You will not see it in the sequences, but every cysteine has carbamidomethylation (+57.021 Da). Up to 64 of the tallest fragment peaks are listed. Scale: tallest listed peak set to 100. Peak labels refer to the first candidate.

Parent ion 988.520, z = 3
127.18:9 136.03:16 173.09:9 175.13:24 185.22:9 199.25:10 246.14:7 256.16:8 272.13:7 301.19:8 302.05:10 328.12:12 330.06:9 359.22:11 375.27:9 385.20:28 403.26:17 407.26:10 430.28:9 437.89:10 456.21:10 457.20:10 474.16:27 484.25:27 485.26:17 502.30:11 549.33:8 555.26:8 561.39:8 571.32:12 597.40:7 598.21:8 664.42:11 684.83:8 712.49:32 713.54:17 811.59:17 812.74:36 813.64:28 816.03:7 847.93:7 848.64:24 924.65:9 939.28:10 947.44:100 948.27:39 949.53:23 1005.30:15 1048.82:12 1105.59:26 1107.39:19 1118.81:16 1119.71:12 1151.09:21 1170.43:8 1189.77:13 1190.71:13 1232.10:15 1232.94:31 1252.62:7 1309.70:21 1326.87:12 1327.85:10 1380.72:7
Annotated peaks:
175.13 y1
712.49 y6
811.59 y7
924.65 y8
1118.81 y10
1189.77 y11
1326.87 y12
812.74 y15^2+
847.93 y16^2+
947.44 y18^2+
302.05 b3
403.26 b4
597.40 y5-18
385.20 b4-18
484.25 b5-18
1252.62 b12-17
127.18 a2
502.30 b5 or y4
1232.10 y23^2+ or b24^2+
136.03 Y immonium
713.54 y6 M+1
1119.71 y10 M+1
1327.85 y12 M+1
ID: GPM[Oxidation]TVYSGFDPTAPSLHAGHLVPLLTLR (secure, 99%)
Modifications: oxidation on M3 | Matched intensity: 45% | Cleavages seen: 12 of 27 | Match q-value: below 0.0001 | Taxon: Mycolicibacterium smegmatis | Observed mass: 2962.538 Da

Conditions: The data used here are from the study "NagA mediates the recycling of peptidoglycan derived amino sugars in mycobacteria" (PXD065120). Organism(s): Mycolicibacterium smegmatis. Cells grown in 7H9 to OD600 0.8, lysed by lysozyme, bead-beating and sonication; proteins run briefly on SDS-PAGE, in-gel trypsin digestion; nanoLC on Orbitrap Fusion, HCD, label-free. Sample details: material: whole cells; medium: Middlebrook 7H9; time: mid-exponential phase (OD600 0.8); genotype: wild type. The enzyme used for digestion was trypsin. The mass spectrometer was Orbitrap Fusion. The fragment scans are low resolution (about ±0.5 m/z).